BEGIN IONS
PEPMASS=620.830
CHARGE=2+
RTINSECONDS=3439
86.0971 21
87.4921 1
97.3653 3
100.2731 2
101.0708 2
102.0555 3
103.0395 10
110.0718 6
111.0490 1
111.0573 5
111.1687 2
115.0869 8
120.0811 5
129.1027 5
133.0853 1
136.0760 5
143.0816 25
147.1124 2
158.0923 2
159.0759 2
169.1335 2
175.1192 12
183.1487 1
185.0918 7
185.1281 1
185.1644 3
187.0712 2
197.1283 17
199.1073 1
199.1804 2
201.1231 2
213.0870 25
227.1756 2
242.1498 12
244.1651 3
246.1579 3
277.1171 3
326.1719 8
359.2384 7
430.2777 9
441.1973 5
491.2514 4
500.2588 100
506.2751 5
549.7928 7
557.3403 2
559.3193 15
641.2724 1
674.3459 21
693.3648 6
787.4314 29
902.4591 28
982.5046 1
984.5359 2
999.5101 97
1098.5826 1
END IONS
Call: AAVPDLDEALAR [high]
Mods: none; Elemental formula: C53H89N15O19; Calculated mass: 1239.6459 Da; Bond coverage: 10 of 11; Protein: Metal-dependent carboxypeptidase (Pden_3700, A1B8C3); Location: 425-436; Taxon: Paracoccus denitrificans; Order not shown by the fragments: none
Fragment annotation: y1 = 175.12, y2 = 246.16, y3 = 359.24, y4 = 430.28, y5 = 559.32, y6 = 674.35, y7 = 787.43, y8 = 902.46, y9 = 999.51, y9²⁺ = 500.26, y10 = 1098.58, y10²⁺ = 549.79, b2 = 143.08, b3 = 242.15, y1-NH3 = 158.09, y9-H2O²⁺ = 491.25, a2 = 115.09, internal VP-CO = 169.13, internal PD-CO = 185.09, internal AL = 185.13, internal VP = 197.13, internal PD = 213.09, internal PDL = 326.17, internal PDLD = 441.20, immonium L/I = 86.10, immonium E = 102.06

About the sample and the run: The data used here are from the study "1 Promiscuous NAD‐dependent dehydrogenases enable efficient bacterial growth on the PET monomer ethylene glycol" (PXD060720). Sample: Paracoccus denitrificans SD1. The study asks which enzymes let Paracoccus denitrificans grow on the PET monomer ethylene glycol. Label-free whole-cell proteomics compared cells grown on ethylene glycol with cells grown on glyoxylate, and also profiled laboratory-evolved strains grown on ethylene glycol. The protease used was trypsin. The instrument in this experiment was Orbitrap Exploris 480; ions were fragmented by HCD.